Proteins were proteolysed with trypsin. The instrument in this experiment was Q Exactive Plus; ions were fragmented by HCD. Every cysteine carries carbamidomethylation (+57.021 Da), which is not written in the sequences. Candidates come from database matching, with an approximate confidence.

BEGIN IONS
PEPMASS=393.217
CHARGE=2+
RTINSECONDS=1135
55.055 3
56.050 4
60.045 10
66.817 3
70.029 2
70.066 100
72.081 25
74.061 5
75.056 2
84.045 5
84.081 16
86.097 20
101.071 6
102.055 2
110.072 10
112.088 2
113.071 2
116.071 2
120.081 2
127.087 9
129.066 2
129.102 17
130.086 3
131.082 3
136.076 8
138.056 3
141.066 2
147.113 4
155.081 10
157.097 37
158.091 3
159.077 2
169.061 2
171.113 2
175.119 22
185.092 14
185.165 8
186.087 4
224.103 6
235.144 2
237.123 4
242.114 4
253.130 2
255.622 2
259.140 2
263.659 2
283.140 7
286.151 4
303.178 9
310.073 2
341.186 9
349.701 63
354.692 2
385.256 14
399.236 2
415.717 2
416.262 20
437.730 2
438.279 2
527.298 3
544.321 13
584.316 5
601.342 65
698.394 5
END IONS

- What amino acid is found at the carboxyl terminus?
  Arginine, R.

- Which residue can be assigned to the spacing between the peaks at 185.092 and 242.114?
  The residue mass of glycine (G) is 57.021, which matches the gap of 57.022.

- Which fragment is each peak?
  y1 175.119; y2 303.178; y3 416.262; y4 544.321; y5 601.342; y6 698.394; y6^2+ 349.701; b2 185.092; b3 242.114; y1-NH3 158.091; y2-NH3 286.151; y3-NH3 399.236; y4-NH3 527.298; y5-NH3 584.316; y6-NH3^2+ 341.186; b3-H2O 224.103; a1 60.045; a2 157.097; internal PG-CO 127.087; internal PG 155.081; internal GQ 186.087; internal PGQ 283.140; imm(P) 70.066; imm(Q-NH3) 84.045; imm(L/I) 86.097; imm(Q) 101.071; imm(R-NH3) 112.088

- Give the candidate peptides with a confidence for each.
  #1 SPGQLQR, probability 90%

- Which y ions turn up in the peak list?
  y1, y2, y3, y4, y5 and y6.